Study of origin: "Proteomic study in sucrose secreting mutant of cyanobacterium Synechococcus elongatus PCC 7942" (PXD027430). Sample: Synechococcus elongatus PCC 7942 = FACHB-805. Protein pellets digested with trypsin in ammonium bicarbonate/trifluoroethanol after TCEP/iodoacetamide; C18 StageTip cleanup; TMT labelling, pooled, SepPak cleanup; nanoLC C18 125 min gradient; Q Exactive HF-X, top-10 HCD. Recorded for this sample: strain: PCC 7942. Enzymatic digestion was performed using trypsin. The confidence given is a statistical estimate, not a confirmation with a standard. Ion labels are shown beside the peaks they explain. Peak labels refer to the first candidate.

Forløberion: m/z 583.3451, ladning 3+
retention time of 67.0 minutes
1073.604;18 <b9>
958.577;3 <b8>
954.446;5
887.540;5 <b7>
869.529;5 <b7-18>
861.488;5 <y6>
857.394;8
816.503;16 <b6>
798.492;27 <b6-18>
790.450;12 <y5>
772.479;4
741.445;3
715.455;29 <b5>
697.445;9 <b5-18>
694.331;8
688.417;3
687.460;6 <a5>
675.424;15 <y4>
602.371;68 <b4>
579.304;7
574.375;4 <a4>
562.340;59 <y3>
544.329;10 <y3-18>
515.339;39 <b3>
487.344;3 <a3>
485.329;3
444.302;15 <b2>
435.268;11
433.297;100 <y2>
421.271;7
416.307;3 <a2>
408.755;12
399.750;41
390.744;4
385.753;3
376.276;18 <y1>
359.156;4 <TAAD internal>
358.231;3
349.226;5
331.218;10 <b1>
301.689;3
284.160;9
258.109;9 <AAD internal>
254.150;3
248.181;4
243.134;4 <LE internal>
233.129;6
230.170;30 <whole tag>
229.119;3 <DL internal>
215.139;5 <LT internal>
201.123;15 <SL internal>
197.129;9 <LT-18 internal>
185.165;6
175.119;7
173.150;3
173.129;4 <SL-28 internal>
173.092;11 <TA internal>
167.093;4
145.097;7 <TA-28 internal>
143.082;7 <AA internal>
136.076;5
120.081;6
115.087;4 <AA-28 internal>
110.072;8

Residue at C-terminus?
Lysine, K.

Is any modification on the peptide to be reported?
Yes, record a TMT 6/10/11-plex tag on the N-terminus and a TMT 6/10/11-plex tag on K13.

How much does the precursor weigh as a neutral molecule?
The calculation (m/z − 1.00728) × 3 returns 1747.013 Da.

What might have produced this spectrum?
(+229.16)-TLASLTAADLEGK(+229.16)
Confidence: 99%

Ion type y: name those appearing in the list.
y1, y2, y3, y4, y5 and y6.